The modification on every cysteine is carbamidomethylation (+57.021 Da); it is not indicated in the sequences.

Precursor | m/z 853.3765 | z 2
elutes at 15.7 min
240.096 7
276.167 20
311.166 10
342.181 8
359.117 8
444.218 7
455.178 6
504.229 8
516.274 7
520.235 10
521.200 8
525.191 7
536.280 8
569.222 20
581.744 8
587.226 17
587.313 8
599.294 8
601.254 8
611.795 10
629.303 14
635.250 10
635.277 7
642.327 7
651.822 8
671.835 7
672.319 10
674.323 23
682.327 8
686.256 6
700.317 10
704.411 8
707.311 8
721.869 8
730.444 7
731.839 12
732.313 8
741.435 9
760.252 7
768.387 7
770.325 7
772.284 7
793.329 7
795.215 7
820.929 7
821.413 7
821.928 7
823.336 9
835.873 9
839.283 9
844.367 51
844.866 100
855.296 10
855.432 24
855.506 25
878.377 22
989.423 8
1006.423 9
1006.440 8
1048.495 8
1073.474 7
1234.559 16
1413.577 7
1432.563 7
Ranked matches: {"QDDIDLQKDDEDTR": "99%"}
PTMs: none
Chemical formula: C67H108N20O32
Precursor mass error: -3.2 ppm
Cleavages seen: 8 of 13
Taxon: Homo sapiens
Measured neutral mass: 1704.738 Da
Residues whose order the peaks leave open: Q1-D2, K8-D10, E11-D12, T13-R14
Interpreted peaks: y2 (276.17), y4 (520.24), y7 (878.38), y8 (1006.44), y10 (1234.56), y11^2 (674.32), y12^2 (731.84), b3 (359.12), b5 (587.23), b6 (700.32), y8-17 (989.42), b4-17 (455.18), b5-18 (569.22), b12-17 (1413.58), a6 (672.32), precursor-18^2 (844.37), precursor-17^2 (844.87)

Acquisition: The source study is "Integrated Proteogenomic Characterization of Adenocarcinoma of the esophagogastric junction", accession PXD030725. Organism of origin: Homo sapiens. Experimental condition: material: esophagogastric junction tissue. Proteolytic enzyme: trypsin. MS/MS acquired on autoflex.